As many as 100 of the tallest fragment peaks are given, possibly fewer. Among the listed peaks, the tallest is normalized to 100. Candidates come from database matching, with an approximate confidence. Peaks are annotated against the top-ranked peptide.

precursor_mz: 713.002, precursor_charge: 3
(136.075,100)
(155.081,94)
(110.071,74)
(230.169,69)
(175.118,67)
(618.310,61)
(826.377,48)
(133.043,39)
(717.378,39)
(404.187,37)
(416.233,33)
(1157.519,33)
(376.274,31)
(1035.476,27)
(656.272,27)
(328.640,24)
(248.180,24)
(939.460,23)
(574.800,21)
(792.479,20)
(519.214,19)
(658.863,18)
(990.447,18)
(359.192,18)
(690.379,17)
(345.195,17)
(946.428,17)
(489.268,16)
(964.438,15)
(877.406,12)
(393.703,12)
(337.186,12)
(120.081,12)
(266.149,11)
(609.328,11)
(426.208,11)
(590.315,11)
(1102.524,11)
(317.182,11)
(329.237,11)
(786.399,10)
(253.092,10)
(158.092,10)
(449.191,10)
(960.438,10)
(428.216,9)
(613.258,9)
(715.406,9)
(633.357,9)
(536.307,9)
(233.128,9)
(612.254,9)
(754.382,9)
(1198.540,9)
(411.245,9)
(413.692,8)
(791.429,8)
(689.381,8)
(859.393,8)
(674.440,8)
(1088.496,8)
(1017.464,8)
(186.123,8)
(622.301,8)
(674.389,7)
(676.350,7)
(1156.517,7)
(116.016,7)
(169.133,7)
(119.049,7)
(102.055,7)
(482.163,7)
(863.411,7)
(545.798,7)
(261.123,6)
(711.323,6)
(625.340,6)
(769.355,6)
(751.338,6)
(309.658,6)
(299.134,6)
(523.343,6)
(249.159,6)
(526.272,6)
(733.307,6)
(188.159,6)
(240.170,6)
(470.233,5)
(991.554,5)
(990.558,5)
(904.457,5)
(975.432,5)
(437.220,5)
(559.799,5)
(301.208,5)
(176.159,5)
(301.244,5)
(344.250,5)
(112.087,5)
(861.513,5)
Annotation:
y1	175.118
y3	404.187
y4	519.214
y5	656.272
y5^2+	328.640
y6	769.355
y7	826.377
y7^2+	413.692
y8	939.460
y8^2+	470.233
y9	1102.524
b1	329.237
b2	489.268
b3	618.310
b4	717.378
b5	877.406
b6	964.438
b7	1035.476
b8	1198.540
y1-17	158.092
y6-18	751.338
b5-18	859.393
b6-18	946.428
b7-18	1017.464
a1	301.244
a3	590.315
a4	689.381
internal HD	253.092
internal HDND	482.163
E immonium	102.055
H immonium	110.071
R-17 immonium	112.087
C(cam) immonium	133.043
Y immonium	136.075
whole tag	230.169
Candidates: {"[TMT6plex]-VC[Carbamidomethyl]EVC[Carbamidomethyl]SAYLGLHDNDR": "99%"}
Elemental formula: C86[13C]4H142N25[15N]O30S2
Monoisotopic mass: 2135.9931 Da
Cleavages seen: 14 of 15
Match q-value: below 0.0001
Order not fixed by the main ion series: N14-D15

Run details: Taxonomy: Mus musculus. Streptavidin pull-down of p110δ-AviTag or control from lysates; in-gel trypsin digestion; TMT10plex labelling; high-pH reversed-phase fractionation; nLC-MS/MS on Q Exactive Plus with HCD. Experimental condition: material: CD4+ T cell blasts; extract: streptavidin affinity purification; mixed: p110δ-AviTag vs control pull-down, unstimulated vs TCR-stimulated. Cleaved with trypsin. Data were collected with HCD fragmentation on Q Exactive Plus.